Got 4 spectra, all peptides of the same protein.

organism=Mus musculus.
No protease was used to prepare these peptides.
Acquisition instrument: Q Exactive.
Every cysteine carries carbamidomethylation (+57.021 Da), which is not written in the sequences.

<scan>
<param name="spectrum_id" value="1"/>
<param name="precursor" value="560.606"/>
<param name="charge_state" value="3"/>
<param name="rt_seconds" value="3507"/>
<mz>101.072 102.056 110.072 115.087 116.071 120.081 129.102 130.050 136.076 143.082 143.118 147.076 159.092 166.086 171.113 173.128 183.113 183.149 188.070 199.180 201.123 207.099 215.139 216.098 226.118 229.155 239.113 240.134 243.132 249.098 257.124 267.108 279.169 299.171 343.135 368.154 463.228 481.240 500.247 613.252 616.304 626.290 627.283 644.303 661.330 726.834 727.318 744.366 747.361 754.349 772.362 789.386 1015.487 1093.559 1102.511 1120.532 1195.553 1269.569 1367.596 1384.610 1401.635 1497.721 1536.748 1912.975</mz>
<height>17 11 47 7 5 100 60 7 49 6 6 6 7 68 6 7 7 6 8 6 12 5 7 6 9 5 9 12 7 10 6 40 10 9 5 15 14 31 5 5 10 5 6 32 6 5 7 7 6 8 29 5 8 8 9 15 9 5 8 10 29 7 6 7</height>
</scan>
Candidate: HETLYQKDSQGNLF (prob. 99%)
Labelled peaks: 166.086 = y1+ | 279.169 = y2+ | 267.108 = b2+ | 368.154 = b3+ | 481.240 = b4+ | 644.303 = b5+ | 772.362 = b6+ | 1015.487 = b8+ | 1102.511 = b9+ | 1401.635 = b12+ | 249.098 = b2-H2O+ | 463.228 = b4-H2O+ | 626.290 = b5-H2O+ | 754.349 = b6-H2O+ | 1384.610 = b12-NH3+ | 239.113 = a2+ | 616.304 = a5+ | 744.366 = a6+ | 215.139 = int. TL | 216.098 = int. SQ | 101.072 = imm Q | 102.056 = imm E | 110.072 = imm H | 120.081 = imm F | 136.076 = imm Y

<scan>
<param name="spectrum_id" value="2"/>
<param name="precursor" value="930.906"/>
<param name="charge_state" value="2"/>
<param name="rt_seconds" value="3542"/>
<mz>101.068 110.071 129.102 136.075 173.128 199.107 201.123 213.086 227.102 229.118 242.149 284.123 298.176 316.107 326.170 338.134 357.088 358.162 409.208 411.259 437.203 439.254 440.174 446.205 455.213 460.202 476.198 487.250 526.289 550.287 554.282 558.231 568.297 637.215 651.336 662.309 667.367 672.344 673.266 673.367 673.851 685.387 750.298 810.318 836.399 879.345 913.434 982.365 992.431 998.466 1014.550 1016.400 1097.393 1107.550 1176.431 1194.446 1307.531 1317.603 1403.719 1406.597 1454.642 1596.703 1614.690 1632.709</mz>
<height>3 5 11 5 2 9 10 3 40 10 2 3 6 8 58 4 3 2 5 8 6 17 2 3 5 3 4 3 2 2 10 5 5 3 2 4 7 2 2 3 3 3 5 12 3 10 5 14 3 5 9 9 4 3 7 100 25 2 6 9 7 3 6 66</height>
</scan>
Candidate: VEPEVLPDGDHDLEHC (prob. 99%)
Labelled peaks: 316.107 = y2+ | 558.231 = y4+ | 673.266 = y5+ | 810.318 = y6+ | 982.365 = y8+ | 1097.393 = y9+ | 1194.446 = y10+ | 1307.531 = y11+ | 1406.597 = y12+ | 229.118 = b2+ | 326.170 = b3+ | 455.213 = b4+ | 554.282 = b5+ | 667.367 = b6+ | 1176.431 = y10-H2O+ | 1614.690 = y14-H2O+ | 437.203 = b4-H2O+ | 201.123 = a2+ | 298.176 = a3+ | 526.289 = a5+ | 199.107 = int. EP-CO | 213.086 = int. PD | 227.102 = int. EP | 358.162 = int. DLE | 439.254 = int. PEVL | 651.336 = int. PEVLPD | 110.071 = imm H

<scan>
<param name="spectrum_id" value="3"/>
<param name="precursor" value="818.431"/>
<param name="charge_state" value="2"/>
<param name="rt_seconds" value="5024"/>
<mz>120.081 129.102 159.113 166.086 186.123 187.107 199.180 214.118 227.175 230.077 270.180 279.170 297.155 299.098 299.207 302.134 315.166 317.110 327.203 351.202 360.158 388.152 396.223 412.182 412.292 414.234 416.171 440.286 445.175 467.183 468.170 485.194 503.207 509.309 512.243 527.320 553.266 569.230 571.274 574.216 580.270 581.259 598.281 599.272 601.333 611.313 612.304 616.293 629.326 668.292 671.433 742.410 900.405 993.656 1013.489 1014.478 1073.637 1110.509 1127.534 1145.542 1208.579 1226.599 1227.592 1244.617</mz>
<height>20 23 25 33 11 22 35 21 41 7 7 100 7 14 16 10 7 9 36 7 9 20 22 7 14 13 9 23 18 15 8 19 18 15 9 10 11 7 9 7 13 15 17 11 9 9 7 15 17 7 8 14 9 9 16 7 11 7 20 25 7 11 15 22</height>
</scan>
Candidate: SVDNSISQSIGGVILF (prob. 99%)
Labelled peaks: 166.086 = y1+ | 279.170 = y2+ | 187.107 = b2+ | 302.134 = b3+ | 503.207 = b5+ | 616.293 = b6+ | 1145.542 = b12+ | 1244.617 = b13+ | 485.194 = b5-H2O+ | 598.281 = b6-H2O+ | 599.272 = b6-NH3+ | 900.405 = b9-H2O+ | 1013.489 = b10-H2O+ | 1014.478 = b10-NH3+ | 1127.534 = b12-H2O+ | 1226.599 = b13-H2O+ | 1227.592 = b13-NH3+ | 159.113 = a2+ | 199.180 = int. IL-CO | 214.118 = int. GGV | 227.175 = int. IL | 230.077 = int. DN | 270.180 = int. GVI | 297.155 = int. NSI-H2O | 299.098 = int. DNS-H2O | 315.166 = int. NSI | 317.110 = int. DNS | 327.203 = int. IGGV | 120.081 = imm F

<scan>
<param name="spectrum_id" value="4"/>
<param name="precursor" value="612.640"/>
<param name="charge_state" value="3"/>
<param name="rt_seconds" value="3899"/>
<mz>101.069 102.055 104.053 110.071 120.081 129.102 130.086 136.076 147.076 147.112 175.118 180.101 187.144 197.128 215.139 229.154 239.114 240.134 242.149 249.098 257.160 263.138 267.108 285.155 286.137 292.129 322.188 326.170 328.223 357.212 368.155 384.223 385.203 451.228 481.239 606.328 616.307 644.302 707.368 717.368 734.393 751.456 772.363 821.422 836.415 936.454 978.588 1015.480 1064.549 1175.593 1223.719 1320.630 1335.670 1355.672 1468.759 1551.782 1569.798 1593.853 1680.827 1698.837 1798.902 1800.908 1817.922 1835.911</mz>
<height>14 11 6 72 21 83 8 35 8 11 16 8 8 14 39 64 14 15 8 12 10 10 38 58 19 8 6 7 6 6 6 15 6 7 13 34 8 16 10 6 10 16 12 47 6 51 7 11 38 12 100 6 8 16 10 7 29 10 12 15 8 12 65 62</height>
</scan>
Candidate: HETLYQKDSQGNLFR (prob. 99%)
Labelled peaks: 175.118 = y1+ | 322.188 = y2+ | 606.328 = y5+ | 734.393 = y6+ | 821.422 = y7+ | 936.454 = y8+ | 1064.549 = y9+ | 1355.672 = y11+ | 1468.759 = y12+ | 1569.798 = y13+ | 1698.837 = y14+ | 267.108 = b2+ | 368.155 = b3+ | 481.239 = b4+ | 644.302 = b5+ | 772.363 = b6+ | 1015.480 = b8+ | 717.368 = y6-NH3+ | 1551.782 = y13-H2O+ | 1680.827 = y14-H2O+ | 249.098 = b2-H2O+ | 239.114 = a2+ | 616.307 = a5+ | 187.144 = int. TL-CO | 197.128 = int. TL-H2O | 215.139 = int. TL | 257.160 = int. QK | 285.155 = int. GNL | 292.129 = int. YQ | 102.055 = imm E | 110.071 = imm H | 120.081 = imm F | 136.076 = imm Y

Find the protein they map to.
Fructose-bisphosphate aldolase B (Aldob, Q91Y97).

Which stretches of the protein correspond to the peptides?
SVDNSISQSIGGVILF (65-80), HETLYQKDSQGNLF (81-94), HETLYQKDSQGNLFR (81-95), VEPEVLPDGDHDLEHC (187-202).

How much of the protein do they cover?
47 of 364 residues covered (13%).